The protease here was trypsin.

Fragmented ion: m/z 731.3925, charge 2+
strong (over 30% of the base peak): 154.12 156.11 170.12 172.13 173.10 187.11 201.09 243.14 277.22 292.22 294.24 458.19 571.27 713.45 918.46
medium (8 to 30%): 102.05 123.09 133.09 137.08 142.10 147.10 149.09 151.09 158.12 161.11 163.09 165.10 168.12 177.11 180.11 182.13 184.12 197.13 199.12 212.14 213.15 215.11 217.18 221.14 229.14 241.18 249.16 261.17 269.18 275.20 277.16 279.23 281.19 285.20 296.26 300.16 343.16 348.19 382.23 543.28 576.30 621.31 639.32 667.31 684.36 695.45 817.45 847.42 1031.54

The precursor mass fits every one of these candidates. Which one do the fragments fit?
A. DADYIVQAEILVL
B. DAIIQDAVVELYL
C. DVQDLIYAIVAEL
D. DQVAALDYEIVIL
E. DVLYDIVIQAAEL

Pick C, DVQDLIYAIVAEL. The number of matched b and y ions is 0 for A, 1 for B, 7 for C, 1 for D and 0 for E.

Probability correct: 98%
Assignments: 343.16 [b3], 458.19 [b4], 571.27 [b5], 684.36 [b6], 847.42 [b7], 918.46 [b8], 1031.54 [b9], 243.14 [y2-H2O], 187.11 [a2], 543.28 [a5], 300.16 [VAE internal], 348.19 [IYA internal], 102.05 [immonium E]